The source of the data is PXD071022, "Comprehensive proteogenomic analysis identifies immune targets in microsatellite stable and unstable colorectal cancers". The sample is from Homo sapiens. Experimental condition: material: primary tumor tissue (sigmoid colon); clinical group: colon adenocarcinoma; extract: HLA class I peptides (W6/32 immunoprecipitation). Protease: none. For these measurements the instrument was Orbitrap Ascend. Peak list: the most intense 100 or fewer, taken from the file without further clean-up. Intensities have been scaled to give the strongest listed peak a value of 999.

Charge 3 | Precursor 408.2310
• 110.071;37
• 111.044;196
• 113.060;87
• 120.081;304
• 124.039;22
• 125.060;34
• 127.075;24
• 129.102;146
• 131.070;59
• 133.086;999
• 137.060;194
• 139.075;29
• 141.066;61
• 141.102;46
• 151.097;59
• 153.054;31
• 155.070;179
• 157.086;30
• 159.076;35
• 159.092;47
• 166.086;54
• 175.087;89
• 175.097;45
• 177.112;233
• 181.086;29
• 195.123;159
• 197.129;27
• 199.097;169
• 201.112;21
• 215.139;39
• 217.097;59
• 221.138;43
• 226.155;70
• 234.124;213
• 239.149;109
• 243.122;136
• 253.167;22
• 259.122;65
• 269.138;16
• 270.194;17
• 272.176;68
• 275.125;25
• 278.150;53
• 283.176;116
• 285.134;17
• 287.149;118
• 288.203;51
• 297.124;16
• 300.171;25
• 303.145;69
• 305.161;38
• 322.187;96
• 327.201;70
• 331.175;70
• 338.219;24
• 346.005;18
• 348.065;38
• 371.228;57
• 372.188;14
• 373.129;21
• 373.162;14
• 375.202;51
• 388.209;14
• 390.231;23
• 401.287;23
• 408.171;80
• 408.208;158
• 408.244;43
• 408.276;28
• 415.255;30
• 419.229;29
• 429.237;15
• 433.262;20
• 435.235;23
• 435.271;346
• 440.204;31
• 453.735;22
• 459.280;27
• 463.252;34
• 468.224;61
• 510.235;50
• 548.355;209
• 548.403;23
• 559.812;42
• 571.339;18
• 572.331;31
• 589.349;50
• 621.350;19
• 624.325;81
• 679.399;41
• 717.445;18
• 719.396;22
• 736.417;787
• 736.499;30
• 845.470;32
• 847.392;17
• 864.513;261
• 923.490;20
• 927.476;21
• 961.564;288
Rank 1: NFPKGMLLRF
Match confidence: 99%
Mods: none | Chemical formula: C58H91N15O12S | Calculated mass: 1221.6692 Da | Mass error: +1.6 ppm | Bond coverage: 8 of 9 | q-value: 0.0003 | Source protein: Eukaryotic translation initiation factor 4 gamma 2 (EIF4G2, P78344) | Taxon: Homo sapiens | Neutral mass: 1221.671 Da | Residues whose order the peaks leave open: N1-F2
Fragment ions: 120.081 = imm F | 166.086 = y1 | 234.124 = a2 | 283.176 = internal PKG | 305.161 = y2-17 | 322.187 = y2 | 331.175 = a3 | 435.271 = y3 | 548.355 = y4 | 679.399 = y5 | 719.396 = y6-17 | 736.417 = y6 | 864.513 = y7 | 961.564 = y8